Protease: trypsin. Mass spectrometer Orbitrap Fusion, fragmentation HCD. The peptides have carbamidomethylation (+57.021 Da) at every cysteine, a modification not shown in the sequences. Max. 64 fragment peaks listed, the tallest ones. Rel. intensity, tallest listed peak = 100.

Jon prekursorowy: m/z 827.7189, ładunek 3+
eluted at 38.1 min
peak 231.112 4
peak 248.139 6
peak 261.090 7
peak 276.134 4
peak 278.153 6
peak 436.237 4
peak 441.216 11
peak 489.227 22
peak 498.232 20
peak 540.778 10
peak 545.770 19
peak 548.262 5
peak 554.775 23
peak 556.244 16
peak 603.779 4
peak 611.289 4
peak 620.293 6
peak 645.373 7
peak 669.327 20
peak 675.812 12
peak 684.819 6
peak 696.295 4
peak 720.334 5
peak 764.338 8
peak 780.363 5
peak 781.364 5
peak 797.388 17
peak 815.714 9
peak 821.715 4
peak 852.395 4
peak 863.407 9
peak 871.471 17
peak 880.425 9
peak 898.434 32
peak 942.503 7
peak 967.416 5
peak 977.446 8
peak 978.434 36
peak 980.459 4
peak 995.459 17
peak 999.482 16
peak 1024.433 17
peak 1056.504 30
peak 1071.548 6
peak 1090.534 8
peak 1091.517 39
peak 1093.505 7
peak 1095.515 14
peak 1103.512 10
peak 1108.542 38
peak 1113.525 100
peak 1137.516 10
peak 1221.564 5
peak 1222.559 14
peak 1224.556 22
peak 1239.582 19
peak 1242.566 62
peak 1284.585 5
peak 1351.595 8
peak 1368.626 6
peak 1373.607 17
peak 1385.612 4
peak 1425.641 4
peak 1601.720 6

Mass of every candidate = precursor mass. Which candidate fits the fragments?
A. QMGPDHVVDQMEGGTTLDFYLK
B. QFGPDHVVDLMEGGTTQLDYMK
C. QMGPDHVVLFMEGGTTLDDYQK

Option B, QFGPDHVVDLMEGGTTQLDYMK. Series b and y, matched ions: 0 for A, 25 for B and 1 for C.

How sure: 99%
Peak labels: 248.139 [a(2)]; 261.090 [int(ME)]; 276.134 [b(2)]; 278.153 [y(2)]; 441.216 [y(3)]; 489.227 [b(9)-H2O²⁺]; 498.232 [b(9)²⁺]; 545.770 [b(10)-H2O²⁺]; 548.262 [y(10)-H2O²⁺]; 554.775 [b(10)²⁺]; 556.244 [y(4)]; 611.289 [b(11)-H2O²⁺]; 620.293 [b(11)²⁺]; 669.327 [y(5)]; 675.812 [b(12)-H2O²⁺]; 684.819 [b(12)²⁺]; 764.338 [b(7)-NH3]; 780.363 [y(6)-NH3]; 781.364 [b(7)]; 797.388 [y(6)]; 821.715 [prec-H2O³⁺]; 863.407 [b(8)-NH3]; 880.425 [b(8)]; 898.434 [y(7)]; 977.446 [b(9)-H2O]; 978.434 [b(9)-NH3]; 995.459 [b(9)]; 999.482 [y(8)]; 1056.504 [y(9)]; 1090.534 [b(10)-H2O]; 1091.517 [b(10)-NH3]; 1093.505 [b(20)-H2O²⁺]; 1095.515 [y(10)-H2O]; 1103.512 [y(20)²⁺]; 1108.542 [b(10)]; 1113.525 [y(10)]; 1221.564 [b(11)-H2O]; 1222.559 [b(11)-NH3]; 1224.556 [y(11)-H2O]; 1239.582 [b(11)]; 1242.566 [y(11)]; 1351.595 [b(12)-NH3]; 1368.626 [b(12)]; 1373.607 [y(12)]; 1425.641 [b(13)]; 1601.720 [y(14)]